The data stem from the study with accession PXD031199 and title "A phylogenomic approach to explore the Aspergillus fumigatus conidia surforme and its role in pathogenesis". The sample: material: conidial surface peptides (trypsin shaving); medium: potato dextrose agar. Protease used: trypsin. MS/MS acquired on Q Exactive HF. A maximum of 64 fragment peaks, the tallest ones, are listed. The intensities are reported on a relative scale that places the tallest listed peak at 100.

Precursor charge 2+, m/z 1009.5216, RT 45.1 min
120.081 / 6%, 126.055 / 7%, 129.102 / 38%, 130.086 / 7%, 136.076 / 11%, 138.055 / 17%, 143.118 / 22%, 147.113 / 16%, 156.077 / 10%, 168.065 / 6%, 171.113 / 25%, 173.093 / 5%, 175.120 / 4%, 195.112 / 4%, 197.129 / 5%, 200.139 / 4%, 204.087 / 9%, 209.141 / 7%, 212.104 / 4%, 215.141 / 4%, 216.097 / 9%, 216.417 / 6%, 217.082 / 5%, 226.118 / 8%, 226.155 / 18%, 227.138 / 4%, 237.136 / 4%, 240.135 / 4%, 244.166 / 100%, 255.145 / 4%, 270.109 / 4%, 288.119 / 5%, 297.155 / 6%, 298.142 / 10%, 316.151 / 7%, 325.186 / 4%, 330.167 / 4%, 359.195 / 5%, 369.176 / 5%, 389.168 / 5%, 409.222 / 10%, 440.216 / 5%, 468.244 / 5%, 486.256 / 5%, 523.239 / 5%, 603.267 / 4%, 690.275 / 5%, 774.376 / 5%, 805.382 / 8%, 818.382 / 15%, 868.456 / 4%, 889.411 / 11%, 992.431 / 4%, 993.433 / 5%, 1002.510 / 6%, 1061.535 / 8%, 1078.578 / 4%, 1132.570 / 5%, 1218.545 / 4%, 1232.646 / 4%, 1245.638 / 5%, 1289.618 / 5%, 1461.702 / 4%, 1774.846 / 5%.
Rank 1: AVVDTATDLAKQGQNFDPK
Chance of being right: 0.90
PTMs: none
Intensity explained: 57%
Cleavages seen: 8 of 18
Specificity: one end was not made by the enzyme
Order taken from the database: A1-V2, V3-T5, A6-L9, K11-Q12, G13-F16
Explained peaks: 147.113 is y1, 244.166 is y2, 359.195 is y3, 805.382 is y7, 1061.535 is y9, 1132.570 is y10, 171.113 is b2, 486.256 is b5, 1774.846 is b17, 129.102 is y1-H2O, 130.086 is y1-NH3, 226.155 is y2-H2O, 227.138 is y2-NH3, 468.244 is b5-H2O, 143.118 is a2, 173.093 is internal TA, 200.139 is internal AK, 217.082 is internal DT, 270.109 is internal DTA-H2O, 288.119 is internal DTA, 298.142 is internal VDT-H2O, 316.151 is internal VDT, 330.167 is internal TDL, 389.168 is internal DTAT, 120.081 is immonium F